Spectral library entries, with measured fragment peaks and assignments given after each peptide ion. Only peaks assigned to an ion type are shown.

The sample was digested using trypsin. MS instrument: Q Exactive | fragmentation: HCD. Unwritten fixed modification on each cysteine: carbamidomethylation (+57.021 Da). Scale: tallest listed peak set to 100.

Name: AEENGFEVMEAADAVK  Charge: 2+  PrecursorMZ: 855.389
120.081	68	imm. F
129.102	52	y1-18
147.113	34	y1
173.092	87	a2
201.087	79	b2
246.182	36	y2
317.219	35	y3
484.166	30	b5-17
703.362	53	y7
834.411	53	y8
933.475	80	y9
1062.515	100	y10
How sure: secure

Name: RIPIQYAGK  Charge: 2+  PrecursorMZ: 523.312
129.103	100	y1-18
130.087	31	y1-17
136.076	48	imm. Y
147.113	35	y1
186.124	18	y2-18
204.135	48	y2
270.192	16	b2
275.172	18	y3
304.698	7	b5^2
438.236	11	y4
480.331	24	b4
580.391	11	a5
608.388	41	b5
743.459	13	a6
771.455	16	b6
899.507	10	b8
How sure: secure

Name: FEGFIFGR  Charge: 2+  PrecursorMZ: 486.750
120.081	100	imm. F
158.092	3	y1-17
175.119	6	y1
177.102	3	int GF-28
205.097	3	int GF
215.115	3	y2-17
232.141	4	y2
233.164	3	int FI-28
249.123	35	a2
259.109	1	b2-18
261.161	2	int FI
277.118	13	b2
316.132	1	b3-18
318.181	5	int GFI
334.139	6	b3
362.182	7	y3-17
379.207	9	y3
475.270	2	y4-17
492.292	11	y4
639.362	4	y5
679.360	1	y6-17
696.383	45	y6
807.418	3	y7-18
825.425	11	y7
How sure: secure

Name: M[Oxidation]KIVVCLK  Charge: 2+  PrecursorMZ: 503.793
129.103	100	y1-18
130.087	30	y1-17
133.043	11	imm. C(cam)
147.113	41	y1
212.139	28	b2-64
242.187	4	y2-18
260.197	16	y2
276.137	22	b2
294.182	4	b5^2
325.225	8	b3-64
359.173	12	int VVC
373.192	6	int VCL
389.222	13	b3
420.228	28	y3
471.796	6	precursor-64^2
472.257	5	int IVVC
488.289	5	b4
519.298	23	y4
618.364	42	y5
731.450	42	y6
747.392	4	b6
859.540	4	y7
How sure: secure

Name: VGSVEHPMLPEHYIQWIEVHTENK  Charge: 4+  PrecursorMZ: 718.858
129.103	94	a2
130.087	25	y1-17
136.076	70	imm. Y
147.113	36	y1
157.098	36	b2
159.092	100	imm. W
226.119	59	b3-18
244.129	45	b3
261.156	51	y2
314.657	20	y5^2
325.188	27	b4-18
342.184	31	int PML
366.177	20	int VEH
491.248	53	y4
609.299	45	b6
610.286	27	y5-18
657.323	28	b12^2
727.373	38	y6
856.415	64	y7
859.429	20	b15^2
950.471	32	b9
1155.585	41	y9
1176.577	29	b11
How sure: secure

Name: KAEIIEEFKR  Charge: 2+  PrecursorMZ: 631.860
120.081	12	imm. F
157.109	7	y1-18
175.119	100	y1
182.129	11	b2-18
183.113	16	b2-17
200.140	19	b2
201.087	10	int AE
215.139	12	int EI-28
243.134	11	int EI
276.169	19	int FK
311.172	19	b3-18
312.157	11	b3-17
314.170	9	int AEI
329.183	17	b3
414.272	15	a4
433.259	6	y3-17
442.267	16	b4
450.283	22	y3
559.299	6	y9-17^2
567.818	37	y9^2
579.326	31	y4
623.349	10	precursor-17^2
623.854	10	precursor-17^2 iso1
708.368	42	y5
821.453	78	y6
934.536	54	y7
1045.568	8	y8-18
1063.581	64	y8
1134.615	76	y9
How sure: secure